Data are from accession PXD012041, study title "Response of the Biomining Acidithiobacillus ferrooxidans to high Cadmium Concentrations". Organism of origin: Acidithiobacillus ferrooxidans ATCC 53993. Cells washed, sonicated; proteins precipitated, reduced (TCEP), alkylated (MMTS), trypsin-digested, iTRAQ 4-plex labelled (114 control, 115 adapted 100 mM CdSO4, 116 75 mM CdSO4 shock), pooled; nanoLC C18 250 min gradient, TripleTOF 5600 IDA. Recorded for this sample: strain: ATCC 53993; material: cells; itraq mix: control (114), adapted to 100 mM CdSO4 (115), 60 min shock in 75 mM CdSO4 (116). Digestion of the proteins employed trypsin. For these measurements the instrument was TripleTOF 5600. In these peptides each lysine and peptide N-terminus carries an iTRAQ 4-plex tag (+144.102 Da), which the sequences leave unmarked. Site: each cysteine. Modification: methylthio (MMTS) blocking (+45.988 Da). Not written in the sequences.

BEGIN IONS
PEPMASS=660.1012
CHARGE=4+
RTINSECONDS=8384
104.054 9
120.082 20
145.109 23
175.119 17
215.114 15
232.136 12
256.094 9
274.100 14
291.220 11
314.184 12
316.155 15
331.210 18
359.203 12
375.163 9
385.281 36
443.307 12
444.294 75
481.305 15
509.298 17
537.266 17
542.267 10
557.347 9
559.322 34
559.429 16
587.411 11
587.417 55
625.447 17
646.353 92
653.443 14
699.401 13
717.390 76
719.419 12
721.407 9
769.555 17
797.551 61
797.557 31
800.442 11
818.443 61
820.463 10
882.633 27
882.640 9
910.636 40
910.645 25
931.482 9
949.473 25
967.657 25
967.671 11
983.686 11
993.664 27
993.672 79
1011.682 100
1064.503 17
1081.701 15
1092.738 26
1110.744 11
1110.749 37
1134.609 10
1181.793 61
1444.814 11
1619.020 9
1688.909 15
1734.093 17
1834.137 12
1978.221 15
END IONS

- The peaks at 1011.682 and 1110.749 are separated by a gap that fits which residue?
  The spacing of 99.067 matches valine (V), whose residue mass is 99.068.

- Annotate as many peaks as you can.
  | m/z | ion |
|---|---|
| 175.119 | y1 +R |
| 232.136 | y2 +G |
| 331.210 | y3 +V |
| 444.294 | y4 +L |
| 559.322 | y5 +D |
| 646.353 | y6 +S |
| 717.390 | y7 +A |
| 359.203 | y7(2+) |
| 818.443 | y8 +T |
| 949.473 | y9 +M |
| 1064.503 | y10 +D |
| 587.411 | b3 +LGK |
| 797.551 | b5 +PL |
| 910.636 | b6 +I |
| 1011.682 | b7 +T |
| 1110.749 | b8 +V |
| 1181.793 | b9 +A |
| 1444.814 | b11 +CN |
| 1688.909 | b13 +ED |
| 215.114 | y2-NH3 |
| 314.184 | y3-NH3 |
| 931.482 | y9-H2O |
| 993.672 | b7-H2O |
| 1092.738 | b8-H2O |
| 769.555 | a5 |
| 882.640 | a6 |
| 983.686 | a7 |
| 104.054 | immonium M |
| 145.109 | intact tag |

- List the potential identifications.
  LGKPLITVACNEDMTASDLVGR
Probability: 99%

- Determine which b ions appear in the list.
  b3, b5, b6, b7, b8, b9, b11 and b13.

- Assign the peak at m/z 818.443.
  Peak at m/z 818.443, assigned y8: the last 8 residues (TASDLVGR), charge 1+.